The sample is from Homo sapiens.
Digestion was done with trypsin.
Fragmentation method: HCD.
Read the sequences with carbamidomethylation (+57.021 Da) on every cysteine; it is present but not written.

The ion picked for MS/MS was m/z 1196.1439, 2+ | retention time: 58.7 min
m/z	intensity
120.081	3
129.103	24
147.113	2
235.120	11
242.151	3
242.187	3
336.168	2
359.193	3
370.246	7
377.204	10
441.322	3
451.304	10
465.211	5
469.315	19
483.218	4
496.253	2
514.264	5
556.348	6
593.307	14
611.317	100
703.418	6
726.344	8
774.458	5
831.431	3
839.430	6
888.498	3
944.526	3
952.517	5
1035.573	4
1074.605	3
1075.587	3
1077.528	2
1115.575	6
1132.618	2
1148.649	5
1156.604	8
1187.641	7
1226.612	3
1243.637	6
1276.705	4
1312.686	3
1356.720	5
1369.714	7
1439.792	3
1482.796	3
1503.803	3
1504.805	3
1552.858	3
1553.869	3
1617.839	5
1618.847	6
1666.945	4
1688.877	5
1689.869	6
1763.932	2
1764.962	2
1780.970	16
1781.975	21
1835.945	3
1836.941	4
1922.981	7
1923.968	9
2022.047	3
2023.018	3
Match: AGLKVSFANFIQYLLDPHTEK - very strong
Backbone bonds with an ion: 17 of 20
Protein's organism: Homo sapiens
Fragment ions:
* 611.317 = y5
* 129.103 = y1-H2O
* 1781.975 = b16 13C
* 469.315 = b5
* 1780.970 = b16
* 593.307 = y5-H2O
* 235.120 = internal PH
* 451.304 = b5-H2O
* 377.204 = y3
* 1923.968 = y16 13C
* 726.344 = y6
* 1187.641 = parent-NH3(2+)
* 1922.981 = y16
* 370.246 = b4
* 1115.575 = y9
* 703.418 = b7
* 1618.847 = y13 13C
* 1689.869 = y14 13C
* 556.348 = b6
* 1243.637 = y10
* 839.430 = y7
* 774.458 = b8
* 465.211 = internal PHTE
* 1617.839 = y13
* 1688.877 = y14
* 1356.720 = y11
* 1148.649 = b11
* 952.517 = y8
* 514.264 = y4
* 1035.573 = b10
* 1276.705 = b12
* 1836.941 = y15 13C
* 242.187 = internal LK
* 1504.805 = y12 13C
* 441.322 = a5
* 2022.047 = y17
* 1553.869 = b14 13C
* 1226.612 = y10-NH3
* 888.498 = b9
* 1075.587 = y18(2+)
* 1439.792 = b13
* 1835.945 = y15
* 1503.803 = y12
* 359.193 = y3-H2O
* 120.081 = immonium F
* 1552.858 = b14
* 242.151 = b3
* 496.253 = y4-H2O
* 1763.932 = b16-NH3
* 147.113 = y1
* 336.168 = internal PHT